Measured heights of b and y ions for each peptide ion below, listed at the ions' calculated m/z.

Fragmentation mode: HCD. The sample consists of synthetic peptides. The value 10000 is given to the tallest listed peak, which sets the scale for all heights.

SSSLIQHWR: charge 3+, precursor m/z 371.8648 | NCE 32
mass=175.071, rel_int=2500, annotation=b2
mass=175.119, rel_int=4099, annotation=y1
mass=249.632, rel_int=1000, annotation=y3 2+
mass=313.662, rel_int=300, annotation=y4 2+
mass=361.198, rel_int=4800, annotation=y2
mass=370.204, rel_int=1801, annotation=y5 2+
mass=426.746, rel_int=500, annotation=y6 2+
mass=470.262, rel_int=500, annotation=y7 2+
mass=498.257, rel_int=7100, annotation=y3
mass=626.316, rel_int=10000, annotation=y4
mass=739.400, rel_int=6401, annotation=y5
mass=852.484, rel_int=700, annotation=y6

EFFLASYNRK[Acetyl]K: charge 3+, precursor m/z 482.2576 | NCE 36
mass=147.113, rel_int=900, annotation=y1
mass=277.118, rel_int=700, annotation=b2
mass=294.185, rel_int=600, annotation=y4 2+
mass=317.218, rel_int=700, annotation=y2
mass=375.716, rel_int=3201, annotation=y5 2+
mass=419.233, rel_int=8198, annotation=y6 2+
mass=454.751, rel_int=10000, annotation=y7 2+
mass=473.319, rel_int=600, annotation=y3
mass=511.293, rel_int=3601, annotation=y8 2+
mass=584.827, rel_int=1000, annotation=y9 2+
mass=587.362, rel_int=4199, annotation=y4
mass=750.426, rel_int=3201, annotation=y5
mass=837.458, rel_int=7202, annotation=y6
mass=908.495, rel_int=7798, annotation=y7
mass=1021.579, rel_int=800, annotation=y8

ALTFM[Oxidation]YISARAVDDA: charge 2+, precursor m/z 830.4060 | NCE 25
mass=185.128, rel_int=2300, annotation=b2
mass=205.082, rel_int=600, annotation=y2
mass=286.176, rel_int=2700, annotation=b3
mass=320.109, rel_int=1801, annotation=y3
mass=419.177, rel_int=500, annotation=y4
mass=433.245, rel_int=500, annotation=b4
mass=490.214, rel_int=400, annotation=y5
mass=580.280, rel_int=1700, annotation=b5
mass=585.802, rel_int=1100, annotation=b10 2+
mass=614.287, rel_int=1200, annotation=y11 2+
mass=621.321, rel_int=2900, annotation=b11 2+
mass=646.315, rel_int=3000, annotation=y6
mass=670.855, rel_int=1200, annotation=b12 2+
mass=687.822, rel_int=2400, annotation=y12 2+
mass=717.353, rel_int=2900, annotation=y7
mass=728.369, rel_int=1700, annotation=b13 2+
mass=738.345, rel_int=2400, annotation=y13 2+
mass=743.343, rel_int=2100, annotation=b6
mass=785.882, rel_int=1700, annotation=b14 2+
mass=794.887, rel_int=500, annotation=y14 2+
mass=804.385, rel_int=10000, annotation=y8
mass=856.427, rel_int=1600, annotation=b7
mass=917.469, rel_int=5098, annotation=y9
mass=943.459, rel_int=400, annotation=b8
mass=1080.532, rel_int=7100, annotation=y10
mass=1170.598, rel_int=1200, annotation=b10
mass=1227.567, rel_int=4900, annotation=y11
mass=1241.635, rel_int=600, annotation=b11
mass=1340.703, rel_int=1200, annotation=b12
mass=1374.636, rel_int=2100, annotation=y12
mass=1475.683, rel_int=1100, annotation=y13

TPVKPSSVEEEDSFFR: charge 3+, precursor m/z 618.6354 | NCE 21
mass=175.119, rel_int=1200, annotation=y1
mass=199.108, rel_int=1200, annotation=b2
mass=278.648, rel_int=200, annotation=y4 2+
mass=298.176, rel_int=700, annotation=b3
mass=322.187, rel_int=3000, annotation=y2
mass=398.732, rel_int=2700, annotation=b8 2+
mass=400.682, rel_int=800, annotation=y6 2+
mass=426.271, rel_int=700, annotation=b4
mass=463.253, rel_int=9702, annotation=b9 2+
mass=465.204, rel_int=2000, annotation=y7 2+
mass=469.256, rel_int=3000, annotation=y3
mass=527.774, rel_int=8901, annotation=b10 2+
mass=529.725, rel_int=2500, annotation=y8 2+
mass=556.288, rel_int=4800, annotation=y4
mass=592.296, rel_int=6899, annotation=b11 2+
mass=622.775, rel_int=200, annotation=y10 2+
mass=649.809, rel_int=4900, annotation=b12 2+
mass=671.315, rel_int=10000, annotation=y5
mass=693.325, rel_int=1500, annotation=b13 2+
mass=697.388, rel_int=2000, annotation=b7
mass=714.818, rel_int=800, annotation=y12 2+
mass=766.859, rel_int=400, annotation=b14 2+
mass=778.865, rel_int=800, annotation=y13 2+
mass=796.456, rel_int=4600, annotation=b8
mass=800.357, rel_int=7500, annotation=y6
mass=828.399, rel_int=2800, annotation=y14 2+
mass=840.394, rel_int=500, annotation=b15 2+
mass=876.926, rel_int=1100, annotation=y15 2+
mass=925.499, rel_int=3301, annotation=b9
mass=929.400, rel_int=7500, annotation=y7
mass=1054.542, rel_int=1200, annotation=b10
mass=1058.443, rel_int=4099, annotation=y8

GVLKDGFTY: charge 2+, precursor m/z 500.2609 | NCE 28
mass=157.097, rel_int=1600, annotation=b2
mass=182.081, rel_int=10000, annotation=y1
mass=270.181, rel_int=500, annotation=b3
mass=283.129, rel_int=3501, annotation=y2
mass=398.276, rel_int=300, annotation=b4
mass=409.724, rel_int=400, annotation=b8 2+
mass=422.216, rel_int=400, annotation=y7 2+
mass=430.197, rel_int=300, annotation=y3
mass=513.303, rel_int=300, annotation=b5
mass=570.325, rel_int=700, annotation=b6
mass=602.246, rel_int=400, annotation=y5
mass=717.393, rel_int=3301, annotation=b7
mass=730.341, rel_int=2000, annotation=y6
mass=818.441, rel_int=3000, annotation=b8
mass=843.425, rel_int=3899, annotation=y7

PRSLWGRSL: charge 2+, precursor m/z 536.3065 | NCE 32
mass=132.102, rel_int=5400, annotation=y1
mass=219.134, rel_int=3899, annotation=y2
mass=254.161, rel_int=4500, annotation=b2
mass=341.193, rel_int=800, annotation=b3
mass=427.243, rel_int=4399, annotation=b7 2+
mass=432.257, rel_int=1700, annotation=y4
mass=470.759, rel_int=3501, annotation=b8 2+
mass=487.780, rel_int=1400, annotation=y8 2+
mass=618.336, rel_int=2600, annotation=y5
mass=640.357, rel_int=3899, annotation=b5
mass=697.378, rel_int=2000, annotation=b6
mass=731.420, rel_int=2300, annotation=y6
mass=818.452, rel_int=10000, annotation=y7

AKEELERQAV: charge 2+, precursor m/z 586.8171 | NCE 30
mass=118.086, rel_int=300, annotation=y1
mass=200.139, rel_int=3799, annotation=b2
mass=329.182, rel_int=1500, annotation=b3
mass=458.225, rel_int=500, annotation=b4
mass=473.283, rel_int=1100, annotation=y4
mass=492.759, rel_int=1600, annotation=b8 2+
mass=528.278, rel_int=3501, annotation=b9 2+
mass=551.299, rel_int=3401, annotation=y9 2+
mass=571.309, rel_int=300, annotation=b5
mass=602.326, rel_int=1899, annotation=y5
mass=715.410, rel_int=2300, annotation=y6
mass=844.452, rel_int=3799, annotation=y7
mass=856.452, rel_int=1000, annotation=b7
mass=973.495, rel_int=10000, annotation=y8
mass=984.511, rel_int=400, annotation=b8

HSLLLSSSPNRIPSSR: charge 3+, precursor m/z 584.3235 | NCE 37
mass=175.119, rel_int=1400, annotation=y1
mass=225.098, rel_int=4700, annotation=b2
mass=262.151, rel_int=200, annotation=y2
mass=338.182, rel_int=1100, annotation=b3
mass=349.183, rel_int=100, annotation=y3
mass=446.236, rel_int=2100, annotation=y4
mass=451.266, rel_int=800, annotation=b4
mass=463.762, rel_int=400, annotation=y8 2+
mass=507.278, rel_int=400, annotation=y9 2+
mass=550.794, rel_int=600, annotation=y10 2+
mass=559.320, rel_int=800, annotation=y5
mass=564.350, rel_int=200, annotation=b5
mass=594.310, rel_int=2300, annotation=y11 2+
mass=650.852, rel_int=3501, annotation=y12 2+
mass=707.394, rel_int=4500, annotation=y13 2+
mass=763.936, rel_int=6401, annotation=y14 2+
mass=807.452, rel_int=10000, annotation=y15 2+
mass=1187.613, rel_int=100, annotation=y11